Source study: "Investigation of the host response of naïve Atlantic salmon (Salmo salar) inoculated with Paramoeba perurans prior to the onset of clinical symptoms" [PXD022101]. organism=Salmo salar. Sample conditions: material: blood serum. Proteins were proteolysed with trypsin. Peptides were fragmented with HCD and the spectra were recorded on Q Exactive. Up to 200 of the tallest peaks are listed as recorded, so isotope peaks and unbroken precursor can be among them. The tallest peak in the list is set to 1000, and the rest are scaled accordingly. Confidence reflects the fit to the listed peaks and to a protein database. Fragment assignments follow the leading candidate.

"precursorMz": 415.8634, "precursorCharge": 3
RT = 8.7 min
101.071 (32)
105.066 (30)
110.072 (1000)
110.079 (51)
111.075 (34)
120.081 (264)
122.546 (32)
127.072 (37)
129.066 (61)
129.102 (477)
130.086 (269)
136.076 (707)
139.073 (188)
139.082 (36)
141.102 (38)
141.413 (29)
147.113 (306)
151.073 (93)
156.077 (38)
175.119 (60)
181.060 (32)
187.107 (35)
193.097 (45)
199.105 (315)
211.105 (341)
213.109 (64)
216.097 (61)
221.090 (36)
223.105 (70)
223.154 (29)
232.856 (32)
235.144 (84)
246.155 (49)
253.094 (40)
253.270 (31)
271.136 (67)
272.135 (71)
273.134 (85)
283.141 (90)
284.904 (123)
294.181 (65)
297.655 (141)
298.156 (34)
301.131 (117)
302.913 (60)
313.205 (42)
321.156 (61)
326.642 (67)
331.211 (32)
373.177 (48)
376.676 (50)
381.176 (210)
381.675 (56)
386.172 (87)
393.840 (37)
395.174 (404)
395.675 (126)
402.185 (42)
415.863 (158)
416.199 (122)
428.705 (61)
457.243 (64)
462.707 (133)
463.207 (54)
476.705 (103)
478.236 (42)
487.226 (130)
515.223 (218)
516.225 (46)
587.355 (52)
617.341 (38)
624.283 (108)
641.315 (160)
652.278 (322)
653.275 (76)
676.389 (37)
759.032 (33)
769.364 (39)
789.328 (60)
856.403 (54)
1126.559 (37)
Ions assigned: y1 +K (147.113), y2 +F (294.181), y3 +Y (457.243), y4++ +H (297.655), b2 +RD (272.135), b3 +N (386.172), b4 +E (515.223), b5 +H (652.278), b5++ (326.642), b6 +H (789.328), b6++ (395.174), b7++ +Y (476.705), y1-H2O (129.102), y1-NH3 (130.086), y2-NH3++ (139.082), a4 (487.226), a5 (624.283), parent+++ (415.863), internal HY-CO (273.134), internal HY (301.131), imm(H) (110.072), imm(F) (120.081), imm(Y) (136.076), imm(H) 13C (111.075), y4++ 13C (298.156), b6++ 13C (395.675), parent+++ 13C (416.199), b4 13C (516.225), b5 13C (653.275)
Rank 1: RDNEHHYFK
Est. probability: 99%
Competing matches: none found
PTMs: none; Molecular formula: C55H76N18O16; Theoretical neutral mass: 1244.5687 Da; Precursor error: -0.2 ppm; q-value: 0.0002; Protein's organism: Salmo salar; Observed mass: 1244.568 Da